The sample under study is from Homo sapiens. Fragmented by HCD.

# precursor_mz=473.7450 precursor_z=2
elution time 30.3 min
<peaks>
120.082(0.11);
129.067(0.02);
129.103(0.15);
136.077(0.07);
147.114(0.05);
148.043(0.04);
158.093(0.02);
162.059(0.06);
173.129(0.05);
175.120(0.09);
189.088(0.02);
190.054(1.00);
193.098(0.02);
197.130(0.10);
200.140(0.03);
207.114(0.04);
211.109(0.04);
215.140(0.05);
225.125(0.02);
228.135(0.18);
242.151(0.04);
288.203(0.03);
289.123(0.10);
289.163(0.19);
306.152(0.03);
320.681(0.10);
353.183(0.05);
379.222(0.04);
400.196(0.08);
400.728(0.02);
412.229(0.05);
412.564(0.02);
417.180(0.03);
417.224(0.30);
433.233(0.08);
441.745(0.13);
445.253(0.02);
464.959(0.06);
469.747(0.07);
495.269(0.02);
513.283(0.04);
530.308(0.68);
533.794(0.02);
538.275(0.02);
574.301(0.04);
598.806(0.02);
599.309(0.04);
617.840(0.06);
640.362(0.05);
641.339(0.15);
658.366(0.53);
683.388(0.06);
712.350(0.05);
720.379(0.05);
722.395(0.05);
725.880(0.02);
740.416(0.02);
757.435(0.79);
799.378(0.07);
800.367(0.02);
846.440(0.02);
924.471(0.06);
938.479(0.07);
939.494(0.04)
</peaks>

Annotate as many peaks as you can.
y1-17 at 158.09, a1 at 162.06, y1 at 175.12, b1 at 190.05, int VQ-28 at 200.14, b2-64 at 225.13, int VQ at 228.14, int QL at 242.15, b2 at 289.12, y3 at 289.16, b3-64 at 353.18, y7^2 at 379.22, y4-17 at 400.20, b3 at 417.18, y4 at 417.22, precursor-64^2 at 441.75, y5-17 at 513.28, y5 at 530.31, y6-17 at 641.34, y6 at 658.37, y7-17 at 740.42, y7 at 757.44

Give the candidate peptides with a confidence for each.
1. (ac)-M(ox)VQLQGGR (99%)

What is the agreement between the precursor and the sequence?
Since the calculated m/z is 473.7424, the error works out to +5.5 ppm.